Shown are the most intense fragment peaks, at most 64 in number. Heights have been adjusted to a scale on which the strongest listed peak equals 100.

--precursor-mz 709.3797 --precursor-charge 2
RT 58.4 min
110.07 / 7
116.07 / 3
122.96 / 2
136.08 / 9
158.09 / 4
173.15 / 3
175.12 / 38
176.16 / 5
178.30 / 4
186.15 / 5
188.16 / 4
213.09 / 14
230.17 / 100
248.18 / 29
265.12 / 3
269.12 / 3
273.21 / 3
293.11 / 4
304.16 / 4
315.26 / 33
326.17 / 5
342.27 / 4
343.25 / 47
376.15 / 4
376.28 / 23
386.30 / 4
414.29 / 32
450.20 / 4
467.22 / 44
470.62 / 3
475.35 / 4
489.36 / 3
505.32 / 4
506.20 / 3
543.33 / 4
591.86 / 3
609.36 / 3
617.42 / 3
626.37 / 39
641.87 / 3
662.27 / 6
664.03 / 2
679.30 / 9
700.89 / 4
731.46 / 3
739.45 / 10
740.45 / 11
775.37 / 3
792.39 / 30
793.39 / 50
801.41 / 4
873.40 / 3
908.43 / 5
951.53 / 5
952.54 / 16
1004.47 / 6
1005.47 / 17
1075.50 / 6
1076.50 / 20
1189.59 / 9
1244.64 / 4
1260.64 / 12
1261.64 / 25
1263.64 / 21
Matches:
* [+229.1629]-IAPDLPDYER	99%
Modifications: a TMT 6/10/11-plex tag on the N-terminus; Monoisotopic mass: 1416.7452 Da; Precursor error: -0.2 ppm; Backbone bonds with an ion: 7 of 9; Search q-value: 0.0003; Protein's organism: Mus musculus; Residues the ladder does not order: P3-D4, P6-D7
Fragment annotation: [(175.12, "y1"), (304.16, "y2"), (467.22, "y3"), (679.30, "y5"), (792.39, "y6"), (1004.47, "y8"), (1075.50, "y9"), (343.25, "b1"), (414.29, "b2"), (626.37, "b4"), (739.45, "b5"), (951.53, "b7"), (158.09, "y1-NH3"), (450.20, "y3-NH3"), (662.27, "y5-NH3"), (315.26, "a1"), (386.30, "a2"), (213.09, "internal PD"), (265.12, "internal YE-CO"), (293.11, "internal YE"), (326.17, "internal PDL"), (376.15, "internal PDY"), (136.08, "imm. Y"), (230.17, "tag ion")]

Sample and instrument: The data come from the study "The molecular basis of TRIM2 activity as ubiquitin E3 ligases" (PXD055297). The study's record names Homo sapiens and Mus musculus. Recorded for this sample: method: TMT isobaric labelling, high pH reversed-phase fractionation, nanoLC-MS/MS DDA; fraction: fraction 7. enzyme=trypsin. Fragmentation type: HCD.